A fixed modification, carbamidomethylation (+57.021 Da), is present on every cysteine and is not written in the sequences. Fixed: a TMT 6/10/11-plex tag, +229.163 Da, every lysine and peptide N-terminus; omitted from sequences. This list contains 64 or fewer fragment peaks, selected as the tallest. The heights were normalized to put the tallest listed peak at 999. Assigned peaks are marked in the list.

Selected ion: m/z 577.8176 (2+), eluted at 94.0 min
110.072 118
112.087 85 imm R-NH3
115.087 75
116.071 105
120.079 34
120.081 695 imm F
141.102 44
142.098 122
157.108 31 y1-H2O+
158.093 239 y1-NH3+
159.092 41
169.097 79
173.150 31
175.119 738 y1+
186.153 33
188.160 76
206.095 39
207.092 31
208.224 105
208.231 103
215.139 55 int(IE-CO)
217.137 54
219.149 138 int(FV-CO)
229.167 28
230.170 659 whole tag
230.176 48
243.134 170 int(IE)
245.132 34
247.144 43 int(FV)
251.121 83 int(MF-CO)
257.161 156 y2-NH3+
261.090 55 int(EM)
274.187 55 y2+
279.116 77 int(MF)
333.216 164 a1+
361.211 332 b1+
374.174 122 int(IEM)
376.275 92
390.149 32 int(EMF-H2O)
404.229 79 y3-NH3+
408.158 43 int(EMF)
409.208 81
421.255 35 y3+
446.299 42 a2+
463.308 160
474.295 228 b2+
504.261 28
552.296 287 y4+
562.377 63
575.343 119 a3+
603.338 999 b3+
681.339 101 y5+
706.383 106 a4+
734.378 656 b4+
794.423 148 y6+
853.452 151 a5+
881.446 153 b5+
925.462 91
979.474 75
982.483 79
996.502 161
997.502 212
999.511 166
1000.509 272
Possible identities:
1. MIEMFVR | 99%
Modified residues: only the fixed ones
Calculated monoisotopic mass: 1153.6191 Da
Precursor mass error: +1.4 ppm
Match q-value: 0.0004
Protein's organism: Homo sapiens

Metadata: The specimen is from Homo sapiens. Conditions of this sample: run type: fraction series; material: cells; fraction: 7. Digestion enzyme: trypsin. Setup: Q Exactive HF, HCD.